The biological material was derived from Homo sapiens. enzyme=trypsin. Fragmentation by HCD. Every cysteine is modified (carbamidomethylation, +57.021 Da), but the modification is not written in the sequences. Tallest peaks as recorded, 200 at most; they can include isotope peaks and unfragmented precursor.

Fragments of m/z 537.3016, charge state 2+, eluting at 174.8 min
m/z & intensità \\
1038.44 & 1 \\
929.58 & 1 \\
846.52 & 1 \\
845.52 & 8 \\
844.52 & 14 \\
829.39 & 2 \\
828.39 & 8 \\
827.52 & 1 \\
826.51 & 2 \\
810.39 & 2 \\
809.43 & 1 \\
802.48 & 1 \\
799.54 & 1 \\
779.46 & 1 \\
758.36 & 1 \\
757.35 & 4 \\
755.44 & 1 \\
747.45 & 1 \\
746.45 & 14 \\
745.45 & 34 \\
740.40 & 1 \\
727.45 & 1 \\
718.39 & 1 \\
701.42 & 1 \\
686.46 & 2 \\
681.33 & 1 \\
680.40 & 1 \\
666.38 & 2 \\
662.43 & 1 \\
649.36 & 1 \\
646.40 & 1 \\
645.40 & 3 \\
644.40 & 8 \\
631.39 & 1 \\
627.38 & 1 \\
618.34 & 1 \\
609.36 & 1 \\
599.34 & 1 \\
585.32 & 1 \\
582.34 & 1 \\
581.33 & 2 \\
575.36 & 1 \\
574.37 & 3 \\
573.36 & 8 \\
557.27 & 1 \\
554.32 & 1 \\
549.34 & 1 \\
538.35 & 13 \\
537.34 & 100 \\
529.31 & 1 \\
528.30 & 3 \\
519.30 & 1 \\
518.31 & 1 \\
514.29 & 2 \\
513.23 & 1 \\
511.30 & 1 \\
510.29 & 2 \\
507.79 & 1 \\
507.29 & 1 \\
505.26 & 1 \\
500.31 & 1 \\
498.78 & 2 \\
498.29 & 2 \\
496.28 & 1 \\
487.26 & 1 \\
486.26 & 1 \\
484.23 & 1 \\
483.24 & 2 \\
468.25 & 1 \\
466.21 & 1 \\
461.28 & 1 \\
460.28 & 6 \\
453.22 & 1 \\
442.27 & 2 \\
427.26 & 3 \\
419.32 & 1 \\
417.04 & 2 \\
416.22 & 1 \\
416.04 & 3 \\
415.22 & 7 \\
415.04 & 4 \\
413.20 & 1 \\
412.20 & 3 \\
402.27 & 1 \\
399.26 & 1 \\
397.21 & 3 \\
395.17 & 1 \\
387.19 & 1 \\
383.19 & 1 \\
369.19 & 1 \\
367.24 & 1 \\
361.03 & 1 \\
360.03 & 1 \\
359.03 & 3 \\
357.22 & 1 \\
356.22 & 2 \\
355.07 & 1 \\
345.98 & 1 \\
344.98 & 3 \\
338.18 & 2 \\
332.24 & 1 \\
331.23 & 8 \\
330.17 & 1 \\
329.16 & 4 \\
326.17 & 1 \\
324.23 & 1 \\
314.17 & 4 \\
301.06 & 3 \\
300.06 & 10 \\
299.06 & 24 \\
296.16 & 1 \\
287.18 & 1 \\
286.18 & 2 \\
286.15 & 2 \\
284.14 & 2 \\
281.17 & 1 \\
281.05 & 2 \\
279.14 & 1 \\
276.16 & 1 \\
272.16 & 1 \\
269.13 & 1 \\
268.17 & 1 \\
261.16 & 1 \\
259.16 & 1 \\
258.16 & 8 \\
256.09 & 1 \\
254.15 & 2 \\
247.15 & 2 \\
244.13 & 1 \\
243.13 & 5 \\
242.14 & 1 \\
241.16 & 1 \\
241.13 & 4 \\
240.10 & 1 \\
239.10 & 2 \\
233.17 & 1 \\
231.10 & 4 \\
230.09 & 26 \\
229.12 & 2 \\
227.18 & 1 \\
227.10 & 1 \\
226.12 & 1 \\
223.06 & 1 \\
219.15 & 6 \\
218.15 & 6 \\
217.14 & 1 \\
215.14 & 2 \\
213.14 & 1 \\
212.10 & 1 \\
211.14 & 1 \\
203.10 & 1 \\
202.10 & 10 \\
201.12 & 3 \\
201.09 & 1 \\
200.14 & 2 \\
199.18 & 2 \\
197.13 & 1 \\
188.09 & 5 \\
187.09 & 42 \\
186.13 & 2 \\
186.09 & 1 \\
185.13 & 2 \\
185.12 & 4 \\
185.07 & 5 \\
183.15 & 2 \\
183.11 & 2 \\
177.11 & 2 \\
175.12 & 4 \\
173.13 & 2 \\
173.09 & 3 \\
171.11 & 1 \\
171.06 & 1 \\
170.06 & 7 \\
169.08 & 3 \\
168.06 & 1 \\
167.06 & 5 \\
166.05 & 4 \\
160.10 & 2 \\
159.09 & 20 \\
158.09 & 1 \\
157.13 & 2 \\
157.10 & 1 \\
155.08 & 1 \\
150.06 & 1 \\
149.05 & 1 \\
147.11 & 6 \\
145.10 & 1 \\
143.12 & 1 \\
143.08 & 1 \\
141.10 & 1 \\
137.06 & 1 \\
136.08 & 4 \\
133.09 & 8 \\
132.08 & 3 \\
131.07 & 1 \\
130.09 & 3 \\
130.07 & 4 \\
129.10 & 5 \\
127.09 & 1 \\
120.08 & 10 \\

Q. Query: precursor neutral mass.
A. Multiplying (m/z − 1.00728) by 2 gives a neutral mass of 1072.589 Da.

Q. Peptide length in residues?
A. 9 residues long.

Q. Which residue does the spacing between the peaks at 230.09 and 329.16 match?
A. The gap equals 99.07 and corresponds to valine (V), which has a residue mass of 99.07.

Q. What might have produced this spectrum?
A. [+43.0058]-WVTALELAK (prob. 99%)

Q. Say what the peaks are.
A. 745.45 y7, 230.09 b1, 159.09 imm W, 844.52 y8, 746.45 y7 13C, 202.10 a1, 644.40 y6, 573.36 y5, 845.52 y8 13C, 331.23 y3, 415.22 TALE internal, 460.28 y4, 218.15 y2, 147.11 y1, 129.10 y1-H2O, 231.10 b1 13C, 314.17 ALE internal, 329.16 b2, 130.09 y1-NH3, 412.20 b3-H2O, 528.30 prec-H2O^2+, 645.40 y6 13C, 201.12 y2-NH3, 427.26 ALEL internal, 574.37 y5 13C, 254.15 VTA-H2O internal, 356.22 LEL internal, 160.10 imm W 13C, 442.27 y4-H2O, 286.18 TAL internal, 826.51 y8-H2O, 200.14 y2-H2O, 483.24 b4-H2O, 268.17 TAL-H2O internal, 416.22 TALE internal 13C, 747.45 y7 13C2, 461.28 y4 13C, 627.38 y6-NH3, 332.24 y3 13C, 827.52 y8-H2O 13C, 272.16 VTA internal, 330.17 b2 13C, 846.52 y8 13C2, 203.10 a1 13C, 296.16 ALE-H2O internal, 287.18 TAL internal 13C

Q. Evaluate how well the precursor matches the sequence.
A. Theory gives m/z 537.3031; the error is then -2.8 ppm.

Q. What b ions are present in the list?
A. b1 and b2.

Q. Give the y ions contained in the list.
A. y1, y2, y3, y4, y5, y6, y7 and y8.

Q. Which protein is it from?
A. Oxysterol-binding protein 1 (OSBP, P22059), residues 172 to 180.